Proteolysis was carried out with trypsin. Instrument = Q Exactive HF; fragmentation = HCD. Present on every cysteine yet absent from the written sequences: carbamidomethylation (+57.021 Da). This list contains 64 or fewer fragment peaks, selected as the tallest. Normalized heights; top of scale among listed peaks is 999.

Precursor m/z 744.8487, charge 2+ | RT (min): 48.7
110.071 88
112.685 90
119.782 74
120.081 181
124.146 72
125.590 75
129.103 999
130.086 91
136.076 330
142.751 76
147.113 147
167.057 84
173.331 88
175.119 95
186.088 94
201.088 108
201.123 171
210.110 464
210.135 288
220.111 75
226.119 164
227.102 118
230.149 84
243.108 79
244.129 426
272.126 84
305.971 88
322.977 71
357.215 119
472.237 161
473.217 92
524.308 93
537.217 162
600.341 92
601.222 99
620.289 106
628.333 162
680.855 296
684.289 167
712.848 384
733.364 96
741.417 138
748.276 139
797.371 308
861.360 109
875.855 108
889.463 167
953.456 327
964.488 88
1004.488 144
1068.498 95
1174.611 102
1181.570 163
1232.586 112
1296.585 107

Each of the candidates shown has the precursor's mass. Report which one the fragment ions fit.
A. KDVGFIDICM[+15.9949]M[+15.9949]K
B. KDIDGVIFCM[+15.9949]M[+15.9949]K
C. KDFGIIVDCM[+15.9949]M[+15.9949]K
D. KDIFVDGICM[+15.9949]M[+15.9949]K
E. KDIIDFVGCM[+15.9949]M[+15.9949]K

B = KDIDGVIFCM[+15.9949]M[+15.9949]K. Compare the matched b and y ions: 3 for A, 9 for B, 3 for C, 4 for D and 4 for E.

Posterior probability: 99%
Peak labels: y1 = 147.11, y4 = 601.22, y5 = 748.28, y6 = 861.36, b2 = 244.13, b3 = 357.22, b4 = 472.24, b6 = 628.33, b7 = 741.42, y1-H2O = 129.10, y1-NH3 = 130.09, y2-CH4SO = 230.15, y4-CH4SO = 537.22, y6-CH4SO = 797.37, y8-CH4SO = 953.46, y10-CH4SO = 1181.57, b2-H2O = 226.12, b2-NH3 = 227.10, prec-CH4SO++ = 712.85, int(DGV) = 272.13, immonium F = 120.08